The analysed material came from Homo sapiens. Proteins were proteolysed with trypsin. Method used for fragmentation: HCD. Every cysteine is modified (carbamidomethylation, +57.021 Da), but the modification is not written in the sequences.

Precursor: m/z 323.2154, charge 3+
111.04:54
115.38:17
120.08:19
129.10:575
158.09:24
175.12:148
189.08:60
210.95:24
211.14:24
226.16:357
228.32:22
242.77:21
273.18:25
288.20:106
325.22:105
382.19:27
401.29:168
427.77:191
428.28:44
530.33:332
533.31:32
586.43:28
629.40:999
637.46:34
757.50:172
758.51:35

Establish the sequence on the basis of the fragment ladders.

Precursor at m/z 323.2154 and 3+, hence neutral mass 966.624 Da.

y-ion ladder, read starting at the C-terminus, from H2O plus a proton (19.018):
y1 175.12: +156.10 = R
y2 288.20: +113.08 = L/I
y3 401.29: +113.09 = L/I
y4 530.33: +129.04 = E
y5 629.40: +99.07 = V
y6 757.50: +128.10 = K
Subtracting the last y ion from MH+: 210.13 = a gap consistent with L/I + P

So far the sequence reads <210.13>KVELLR, with masses in place of the unread parts. L is written for L/I.

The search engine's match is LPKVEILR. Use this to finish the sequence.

The gap of 210.13 is LP, calculated 210.137.
Peptide mass: 966.623 Da (calculated).

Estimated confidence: 0.99
Identified fragments:
y1: 175.12
y2: 288.20
y3: 401.29
y4: 530.33
y5: 629.40
y6: 757.50
y7^2+: 427.77
b2: 211.14
y1-17: 158.09
internal PK: 226.16
internal PKV: 325.22